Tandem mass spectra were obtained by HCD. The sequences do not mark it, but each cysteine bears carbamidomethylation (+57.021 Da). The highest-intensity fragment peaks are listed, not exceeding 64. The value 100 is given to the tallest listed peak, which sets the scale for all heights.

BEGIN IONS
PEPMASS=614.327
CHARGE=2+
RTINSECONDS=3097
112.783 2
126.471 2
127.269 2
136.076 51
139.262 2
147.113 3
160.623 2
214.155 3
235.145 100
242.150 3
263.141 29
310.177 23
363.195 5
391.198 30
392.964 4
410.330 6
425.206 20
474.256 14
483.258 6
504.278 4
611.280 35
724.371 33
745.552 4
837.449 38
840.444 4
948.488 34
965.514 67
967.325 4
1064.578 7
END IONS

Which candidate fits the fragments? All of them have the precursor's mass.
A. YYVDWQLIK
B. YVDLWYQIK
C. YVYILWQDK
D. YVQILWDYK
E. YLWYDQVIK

Best fit: D
Matched b and y ion counts: 2 for A, 5 for B, 5 for C, 12 for D and 2 for E.

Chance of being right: 99%
Fragment matches: 235.145 = a2 | 965.514 = y7 | 136.076 = imm(Y) | 837.449 = y6 | 611.280 = y4 | 948.488 = y7-NH3 | 724.371 = y5 | 391.198 = b3 | 263.141 = b2 | 310.177 = y2 | 425.206 = y3 | 474.256 = y7-H2O(2+) | 1064.578 = y8 | 483.258 = y7(2+) | 363.195 = a3 | 504.278 = b4 | 242.150 = int(QI) | 214.155 = int(QI-CO) | 147.113 = y1